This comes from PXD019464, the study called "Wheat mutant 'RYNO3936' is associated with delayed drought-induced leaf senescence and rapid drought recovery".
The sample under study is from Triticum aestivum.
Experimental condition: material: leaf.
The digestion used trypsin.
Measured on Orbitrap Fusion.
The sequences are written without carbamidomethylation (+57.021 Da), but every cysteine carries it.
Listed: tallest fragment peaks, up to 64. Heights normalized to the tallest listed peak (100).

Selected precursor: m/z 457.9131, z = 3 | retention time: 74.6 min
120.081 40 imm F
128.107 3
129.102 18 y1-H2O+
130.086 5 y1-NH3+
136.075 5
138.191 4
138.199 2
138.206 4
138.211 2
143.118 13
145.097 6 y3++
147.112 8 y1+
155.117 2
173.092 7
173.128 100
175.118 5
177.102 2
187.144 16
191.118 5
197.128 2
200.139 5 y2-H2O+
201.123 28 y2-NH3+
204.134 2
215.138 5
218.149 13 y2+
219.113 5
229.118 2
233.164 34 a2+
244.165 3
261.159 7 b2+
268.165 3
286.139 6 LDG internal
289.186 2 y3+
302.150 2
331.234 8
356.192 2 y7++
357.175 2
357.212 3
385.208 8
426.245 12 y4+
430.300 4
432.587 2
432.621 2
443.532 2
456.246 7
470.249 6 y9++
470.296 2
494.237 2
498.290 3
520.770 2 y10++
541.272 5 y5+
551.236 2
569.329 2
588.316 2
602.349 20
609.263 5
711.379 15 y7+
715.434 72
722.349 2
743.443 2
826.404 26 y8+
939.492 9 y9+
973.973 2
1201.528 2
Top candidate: LFATLDGLDHAAK - very high
Theoretical neutral mass: 1370.7194 Da
Error: -1.4 ppm
Share of listed intensity explained: 42%
Bond coverage: 10 of 12
Precursor neutral mass: 1370.717 Da
Residues whose order the peaks leave open: L1-F2, G7-L8
Probable co-eluting peptide: TVLGDVLAK [z=2] - 331.234 = y3+, 430.300 = y4+, 602.349 = y6+, 715.434 = y7+